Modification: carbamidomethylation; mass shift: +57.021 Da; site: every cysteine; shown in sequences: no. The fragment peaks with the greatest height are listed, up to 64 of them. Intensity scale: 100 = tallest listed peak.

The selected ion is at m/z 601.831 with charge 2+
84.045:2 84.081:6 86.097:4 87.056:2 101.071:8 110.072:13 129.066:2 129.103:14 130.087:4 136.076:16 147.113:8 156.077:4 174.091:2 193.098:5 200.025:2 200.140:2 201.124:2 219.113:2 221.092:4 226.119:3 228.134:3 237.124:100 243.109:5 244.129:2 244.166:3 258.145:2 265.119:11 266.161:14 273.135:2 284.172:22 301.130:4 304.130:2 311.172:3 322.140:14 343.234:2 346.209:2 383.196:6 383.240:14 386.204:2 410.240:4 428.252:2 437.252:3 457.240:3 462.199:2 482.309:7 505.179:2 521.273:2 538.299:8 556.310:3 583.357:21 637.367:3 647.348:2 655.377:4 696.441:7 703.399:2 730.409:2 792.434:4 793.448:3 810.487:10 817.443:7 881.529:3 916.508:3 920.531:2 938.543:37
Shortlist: {"TYGANITVVHK": 0.99}
Modified residues: none
Calculated monoisotopic mass: 1201.6455 Da
Explained intensity: 79%
Bonds covered: 9 of 10
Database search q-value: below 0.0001
From protein: ABC transporter permease (FUT82_07555, A0A0B7GVT5)
Residues: 51-61
Measured neutral mass: 1201.647 Da
Ion assignments:
- 237.124: a(2)
- 938.543: y(9)
- 284.172: y(2)
- 583.357: y(5)
- 136.076: imm Y
- 129.103: y(1)-H2O
- 322.140: b(3)
- 383.240: y(3)
- 266.161: y(2)-H2O
- 110.072: imm H
- 265.119: b(2)
- 810.487: y(7)
- 101.071: int. GA-CO
- 147.113: y(1)
- 696.441: y(6)
- 482.309: y(4)
- 84.081: imm K-NH3
- 193.098: int. YG-CO
- 243.109: int. GAN
- 130.087: y(1)-NH3
- 86.097: imm L/I
- 221.092: int. YG
- 881.529: y(8)
- 228.134: int. NI
- 437.252: int. TVVH
- 87.056: imm N
- 129.066: int. GA
- 920.531: y(9)-H2O
- 201.124: int. TV
- 428.252: int. NITV
- 200.140: int. NI-CO
- 304.130: b(3)-H2O

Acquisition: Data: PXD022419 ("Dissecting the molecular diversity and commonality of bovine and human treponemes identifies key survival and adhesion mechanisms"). Sample conditions: organism: Treponema phagedenis; material: cell pellet. enzyme=trypsin. Run on Q Exactive.